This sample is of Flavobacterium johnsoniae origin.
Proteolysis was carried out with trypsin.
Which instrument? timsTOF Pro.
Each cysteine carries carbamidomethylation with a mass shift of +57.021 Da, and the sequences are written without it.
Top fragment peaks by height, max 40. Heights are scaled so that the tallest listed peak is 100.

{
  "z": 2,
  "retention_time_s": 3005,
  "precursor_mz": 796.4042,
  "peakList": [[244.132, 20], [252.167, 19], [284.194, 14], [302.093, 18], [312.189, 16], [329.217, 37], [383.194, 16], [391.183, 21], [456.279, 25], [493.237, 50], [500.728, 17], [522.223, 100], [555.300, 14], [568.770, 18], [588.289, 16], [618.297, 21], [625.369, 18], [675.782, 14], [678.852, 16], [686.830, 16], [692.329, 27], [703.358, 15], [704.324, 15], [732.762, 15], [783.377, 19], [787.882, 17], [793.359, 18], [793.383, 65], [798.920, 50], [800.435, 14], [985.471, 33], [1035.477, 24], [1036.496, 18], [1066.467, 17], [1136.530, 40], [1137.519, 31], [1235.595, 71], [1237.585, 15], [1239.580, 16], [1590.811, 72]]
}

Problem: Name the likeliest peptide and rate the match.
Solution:
- SVGIVTNQTGIMEDK, good

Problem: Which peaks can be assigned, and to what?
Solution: y3 +EDK (391.183); y4 +M (522.223); y6 +GI (692.329); y7 +T (793.383); y9 +NQ (1035.477); y10 +T (1136.530); y10^2+ (568.770); y11 +V (1235.595); y11^2+ (618.297); y13^2+ +GI (703.358); b3 +SVG (244.132); b5 +IV (456.279); precursor-NH3^2+ (787.882)

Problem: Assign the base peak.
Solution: The signal at m/z 522.223 is annotated y4: the last 4 residues (MEDK), charge 1+.

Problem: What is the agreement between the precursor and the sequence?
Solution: Expected m/z 796.4034; deviation +1.0 ppm.

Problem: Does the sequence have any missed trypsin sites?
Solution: Zero.